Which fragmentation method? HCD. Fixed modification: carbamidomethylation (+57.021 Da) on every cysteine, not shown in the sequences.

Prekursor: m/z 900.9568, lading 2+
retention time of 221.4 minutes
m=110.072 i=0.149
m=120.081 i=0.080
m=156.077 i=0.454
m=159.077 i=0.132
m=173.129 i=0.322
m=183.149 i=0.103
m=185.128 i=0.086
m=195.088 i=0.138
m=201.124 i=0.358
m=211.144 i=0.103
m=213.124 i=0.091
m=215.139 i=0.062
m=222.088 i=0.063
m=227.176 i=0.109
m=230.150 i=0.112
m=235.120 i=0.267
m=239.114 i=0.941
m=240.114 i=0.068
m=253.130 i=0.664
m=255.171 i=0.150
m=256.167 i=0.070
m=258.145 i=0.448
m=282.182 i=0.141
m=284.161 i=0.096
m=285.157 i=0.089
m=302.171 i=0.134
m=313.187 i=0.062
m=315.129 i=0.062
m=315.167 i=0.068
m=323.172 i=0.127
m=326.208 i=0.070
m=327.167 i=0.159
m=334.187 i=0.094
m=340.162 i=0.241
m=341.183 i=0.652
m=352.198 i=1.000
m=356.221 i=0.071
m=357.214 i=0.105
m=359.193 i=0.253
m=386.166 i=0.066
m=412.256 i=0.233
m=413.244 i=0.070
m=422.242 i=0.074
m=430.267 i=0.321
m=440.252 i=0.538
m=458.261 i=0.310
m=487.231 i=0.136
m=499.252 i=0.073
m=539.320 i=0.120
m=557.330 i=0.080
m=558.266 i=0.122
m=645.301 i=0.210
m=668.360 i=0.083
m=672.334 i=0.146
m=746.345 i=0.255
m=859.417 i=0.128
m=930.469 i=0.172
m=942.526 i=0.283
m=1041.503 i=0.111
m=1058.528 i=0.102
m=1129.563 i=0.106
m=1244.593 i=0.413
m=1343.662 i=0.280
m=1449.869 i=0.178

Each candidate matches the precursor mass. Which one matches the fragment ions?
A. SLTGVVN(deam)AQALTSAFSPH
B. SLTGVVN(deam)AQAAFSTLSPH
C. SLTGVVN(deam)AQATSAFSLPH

SLTGVVN(deam)AQALTSAFSPH, listed as A.

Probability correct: 0.90
Ion assignments:
imm(H)	110.072
imm(F)	120.081
y1	156.077
int(TG)	159.077
a2	173.129
int(AL)	185.128
b2	201.124
int(LT)	215.139
y2-H2O	235.120
y2	253.130
int(GVV)	256.167
int(TGV)	258.145
b3-H2O	284.161
b3	302.171
int(QAL)	313.187
int(N(deam)AQ)	315.129
y3	340.162
b4-H2O	341.183
int(TGVV)	357.214
b4	359.193
int(N(deam)AQA)	386.166
a5	430.267
b5-H2O	440.252
b5	458.261
y4	487.231
b6-H2O	539.320
b6	557.330
y5	558.266
y6	645.301
y13++	672.334
y7	746.345
y9	930.469
y10-NH3	1041.503
y10	1058.528
y11	1129.563
y12	1244.593
y13	1343.662